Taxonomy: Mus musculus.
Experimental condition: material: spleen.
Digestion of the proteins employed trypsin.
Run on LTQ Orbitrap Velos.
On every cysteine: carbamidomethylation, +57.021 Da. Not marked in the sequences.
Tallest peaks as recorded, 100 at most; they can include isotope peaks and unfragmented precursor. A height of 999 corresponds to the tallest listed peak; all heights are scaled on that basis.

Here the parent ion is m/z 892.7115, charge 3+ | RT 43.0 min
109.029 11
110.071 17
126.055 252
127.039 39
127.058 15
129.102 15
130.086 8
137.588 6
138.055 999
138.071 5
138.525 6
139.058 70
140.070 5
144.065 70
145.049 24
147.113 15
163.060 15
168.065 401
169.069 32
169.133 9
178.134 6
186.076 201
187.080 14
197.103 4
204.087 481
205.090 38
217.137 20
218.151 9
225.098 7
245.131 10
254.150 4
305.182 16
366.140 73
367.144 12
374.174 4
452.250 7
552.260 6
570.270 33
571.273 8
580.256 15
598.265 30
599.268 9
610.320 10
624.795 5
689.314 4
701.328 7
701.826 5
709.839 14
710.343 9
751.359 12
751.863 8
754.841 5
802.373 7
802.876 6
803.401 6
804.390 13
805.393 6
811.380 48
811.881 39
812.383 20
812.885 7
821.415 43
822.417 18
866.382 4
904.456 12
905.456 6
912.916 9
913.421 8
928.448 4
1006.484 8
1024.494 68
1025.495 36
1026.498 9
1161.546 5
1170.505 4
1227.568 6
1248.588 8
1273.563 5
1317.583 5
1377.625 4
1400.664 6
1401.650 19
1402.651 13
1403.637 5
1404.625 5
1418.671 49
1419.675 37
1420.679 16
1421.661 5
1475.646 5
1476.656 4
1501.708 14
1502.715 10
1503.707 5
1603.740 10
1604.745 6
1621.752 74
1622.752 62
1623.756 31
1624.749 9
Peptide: IMESHPN(+1257.45)GTFSAK - 0.90
Modified residues: an N-glycan of composition HexNAc3Hex4 on N7 | Elemental formula: C109H174N20O55S | Theoretical neutral mass: 2675.1154 Da | Precursor mass error: -1.0 ppm | Cleavages seen: 4 of 12 | Protein's organism: Mus musculus | Observed mass: 2675.113 Da | Residues whose order the peaks leave open: I1-M2, E3-H5, P6-F10, S11-A12
Assigned peaks: 147.113 -> y1, 305.182 -> y3, 821.415 -> y8, 245.131 -> b2, 598.265 -> b5, 129.102 -> y1-H2O, 804.390 -> y8-NH3, 580.256 -> b5-H2O, 217.137 -> a2, 570.270 -> a5, 138.055 -> HexNAc fragment oxonium, 144.065 -> HexNAc fragment oxonium, 168.065 -> HexNAc-2H2O oxonium, 186.076 -> HexNAc-H2O oxonium, 204.087 -> HexNAc oxonium, 366.140 -> HexHexNAc oxonium, 709.839 -> Y0++, 811.380 -> Y1++, 1418.671 -> Y0, 1621.752 -> Y1, 197.103 -> int(SH-CO), 225.098 -> int(SH), 110.071 -> imm. H, 139.058 -> HexNAc fragment oxonium iso1, 169.069 -> HexNAc-2H2O oxonium iso1, 187.080 -> HexNAc-H2O oxonium iso1, 205.090 -> HexNAc oxonium iso1, 367.144 -> HexHexNAc oxonium iso1, 571.273 -> a5 iso1, 599.268 -> b5 iso1, 710.343 -> Y0++ iso1, 805.393 -> y8-NH3 iso1, 811.881 -> Y1++ iso1, 812.383 -> Y1++ iso2, 812.885 -> Y1++ iso3, 822.417 -> y8 iso1, 1419.675 -> Y0 iso1, 1420.679 -> Y0 iso2, 1622.752 -> Y1 iso1, 1623.756 -> Y1 iso2, 1624.749 -> Y1 iso3